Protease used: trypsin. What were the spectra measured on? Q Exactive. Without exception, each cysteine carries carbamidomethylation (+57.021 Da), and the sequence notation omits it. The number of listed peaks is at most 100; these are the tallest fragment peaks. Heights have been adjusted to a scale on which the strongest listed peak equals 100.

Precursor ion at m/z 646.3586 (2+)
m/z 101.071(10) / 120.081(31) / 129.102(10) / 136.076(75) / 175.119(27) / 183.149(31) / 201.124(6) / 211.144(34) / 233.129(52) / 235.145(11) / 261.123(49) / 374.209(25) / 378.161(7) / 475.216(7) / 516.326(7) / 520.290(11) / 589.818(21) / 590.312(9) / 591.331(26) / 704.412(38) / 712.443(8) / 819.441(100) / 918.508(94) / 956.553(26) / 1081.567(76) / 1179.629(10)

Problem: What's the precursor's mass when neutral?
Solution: That works out to 1290.703 Da: (m/z − 1.00728) × 2.

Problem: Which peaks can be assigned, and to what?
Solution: 175.119 (y1), 520.290 (y4), 591.331 (y5), 704.412 (y6), 819.441 (y7), 918.508 (y8), 1081.567 (y9), 589.818 (y10^2), 211.144 (b2), 374.209 (b3), 183.149 (a2), 233.129 (int(PY-CO)), 261.123 (int(PY)), 475.216 (int(PYVD)), 136.076 (Imm-Y)

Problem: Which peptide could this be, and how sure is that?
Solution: {"LPYVDLATMIR": "99%"}

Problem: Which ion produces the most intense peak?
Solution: The annotation at m/z 819.441 is y7, which stands for the last 7 residues (DLATMIR), charge 1+.